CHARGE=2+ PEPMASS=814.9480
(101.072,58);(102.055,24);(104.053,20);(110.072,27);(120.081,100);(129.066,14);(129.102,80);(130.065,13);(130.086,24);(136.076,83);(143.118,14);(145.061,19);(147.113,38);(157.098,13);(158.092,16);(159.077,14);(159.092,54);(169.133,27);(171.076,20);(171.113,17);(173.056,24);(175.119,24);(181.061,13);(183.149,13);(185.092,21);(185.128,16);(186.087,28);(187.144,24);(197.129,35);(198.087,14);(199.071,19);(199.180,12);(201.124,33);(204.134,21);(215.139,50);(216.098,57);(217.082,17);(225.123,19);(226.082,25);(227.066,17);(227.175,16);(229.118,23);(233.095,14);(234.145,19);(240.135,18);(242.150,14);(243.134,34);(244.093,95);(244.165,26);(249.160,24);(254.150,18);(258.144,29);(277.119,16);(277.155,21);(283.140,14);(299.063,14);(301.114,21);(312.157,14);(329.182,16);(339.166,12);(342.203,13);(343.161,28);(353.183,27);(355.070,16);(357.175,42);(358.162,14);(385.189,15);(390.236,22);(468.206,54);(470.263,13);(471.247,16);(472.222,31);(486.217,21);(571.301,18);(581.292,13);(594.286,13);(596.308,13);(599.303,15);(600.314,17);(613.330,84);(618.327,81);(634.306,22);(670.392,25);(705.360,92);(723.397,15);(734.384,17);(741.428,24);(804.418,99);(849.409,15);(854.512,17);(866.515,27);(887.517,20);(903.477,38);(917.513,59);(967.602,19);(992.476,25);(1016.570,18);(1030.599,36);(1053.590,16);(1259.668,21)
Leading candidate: ELQDLILVSPMGVSK 99%
Precursor mass error: -2.5 ppm
Intensity explained: 34%
Bond coverage: 9 of 14
Taxon: Drosophila melanogaster
Measured neutral mass: 1627.881 Da
Residues whose order the peaks leave open: E1-L2, Q3-D4, L7-V8, P10-M11, G12-V13
Assignments: y(1) = 147.11, y(2) = 234.15, y(4) = 390.24, y(6) = 618.33, y(7) = 705.36, y(7)^2+ = 353.18, y(9) = 917.51, y(10) = 1030.60, b(2) = 243.13, b(4) = 486.22, b(5) = 599.30, y(1)-18 = 129.10, y(1)-17 = 130.09, y(6)-18 = 600.31, y(14)-18^2+ = 741.43, b(2)-18 = 225.12, b(4)-18 = 468.21, b(5)-18 = 581.29, a(1) = 102.06, a(2) = 215.14, DLI internal = 342.20, LQD internal = 357.18, PMGV internal = 385.19, LQDL internal = 470.26, PMGVS internal = 472.22, Q immonium = 101.07, M immonium = 104.05

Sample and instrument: Sampled organism(s): Drosophila melanogaster. Digestion was done with trypsin. Recorded with HCD fragmentation (instrument: Q Exactive).